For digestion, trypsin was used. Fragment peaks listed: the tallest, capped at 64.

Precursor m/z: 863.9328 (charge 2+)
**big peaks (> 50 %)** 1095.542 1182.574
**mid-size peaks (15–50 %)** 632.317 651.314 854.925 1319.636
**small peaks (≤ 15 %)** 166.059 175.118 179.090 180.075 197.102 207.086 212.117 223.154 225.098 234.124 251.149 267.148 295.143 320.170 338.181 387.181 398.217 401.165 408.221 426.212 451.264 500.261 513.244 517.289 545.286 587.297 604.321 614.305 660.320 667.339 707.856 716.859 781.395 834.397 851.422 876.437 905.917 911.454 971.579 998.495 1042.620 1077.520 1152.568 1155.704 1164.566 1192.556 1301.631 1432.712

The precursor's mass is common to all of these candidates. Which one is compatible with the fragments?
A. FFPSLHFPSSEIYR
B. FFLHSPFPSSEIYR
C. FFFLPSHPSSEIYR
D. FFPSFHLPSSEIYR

Answer: B

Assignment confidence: high, 99%
Interpreted peaks: 1095.54 y9; 1182.57 y10; 854.93 precursor-H2O(2+); 632.32 b5; 1319.64 y11; 651.31 y11-H2O(2+); 851.42 y7; 660.32 y11(2+); 225.10 internal HS; 517.29 a4; 295.14 b2; 545.29 b4; 267.15 a2; 251.15 internal LH; 338.18 y2; 604.32 a5; 998.50 y8; 1164.57 y10-H2O; 223.15 internal LH-CO; 614.31 b5-H2O; 1432.71 y12; 175.12 y1; 716.86 y12(2+); 707.86 y12-H2O(2+); 320.17 y2-H2O; 1301.63 y11-H2O; 876.44 b7; 398.22 internal FLH; 451.26 y3; 426.21 y7(2+); 834.40 y7-NH3; 197.10 internal HS-CO; 667.34 y5; 207.09 internal HS-H2O; 781.40 y13-H2O(2+); 401.17 internal PSSE